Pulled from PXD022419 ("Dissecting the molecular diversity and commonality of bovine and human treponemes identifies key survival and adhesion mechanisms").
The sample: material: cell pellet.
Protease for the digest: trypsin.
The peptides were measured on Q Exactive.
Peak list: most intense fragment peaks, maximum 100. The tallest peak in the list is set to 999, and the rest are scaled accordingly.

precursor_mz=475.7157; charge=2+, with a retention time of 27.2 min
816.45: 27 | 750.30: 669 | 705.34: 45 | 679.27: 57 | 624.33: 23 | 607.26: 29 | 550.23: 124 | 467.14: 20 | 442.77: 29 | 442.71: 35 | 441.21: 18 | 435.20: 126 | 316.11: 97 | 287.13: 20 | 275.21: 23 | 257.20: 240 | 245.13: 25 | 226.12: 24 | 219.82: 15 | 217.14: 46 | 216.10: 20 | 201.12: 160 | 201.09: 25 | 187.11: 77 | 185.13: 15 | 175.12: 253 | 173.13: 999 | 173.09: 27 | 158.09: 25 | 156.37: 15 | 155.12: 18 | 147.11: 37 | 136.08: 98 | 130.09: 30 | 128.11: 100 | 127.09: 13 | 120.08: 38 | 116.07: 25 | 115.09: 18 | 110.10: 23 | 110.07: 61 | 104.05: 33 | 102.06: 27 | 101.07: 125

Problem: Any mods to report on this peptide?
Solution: No, none to report.

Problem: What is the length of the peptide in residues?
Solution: It contains 8 residues.

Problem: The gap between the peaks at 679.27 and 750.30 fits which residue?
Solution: Difference 71.03, in line with alanine (A) (residue mass 71.04).

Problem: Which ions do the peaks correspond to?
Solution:
- 175.12: y1 +R
- 435.20: y3 +ME
- 550.23: y4 +D
- 679.27: y5 +E
- 750.30: y6 +A
- 201.12: b2 +TV
- 158.09: y1-NH3
- 287.13: y2-NH3
- 173.13: a2
- 173.09: internal AE-CO
- 201.09: internal AE
- 316.11: internal AED
- 102.06: E immonium
- 104.05: M immonium

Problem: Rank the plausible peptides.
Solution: TVAEDMER, very strong, 99%

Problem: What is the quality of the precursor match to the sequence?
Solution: Error in ppm: -0.7 (calculated m/z 475.7160).

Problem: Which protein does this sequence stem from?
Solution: ATP-dependent Clp protease proteolytic subunit (clpP, A0AA87NS11, Treponema medium), residues 169 to 176.

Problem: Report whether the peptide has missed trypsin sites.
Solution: None present.

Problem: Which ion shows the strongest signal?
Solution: m/z 173.13 is a2: the first 2 residues (TV), charge 1+, minus CO.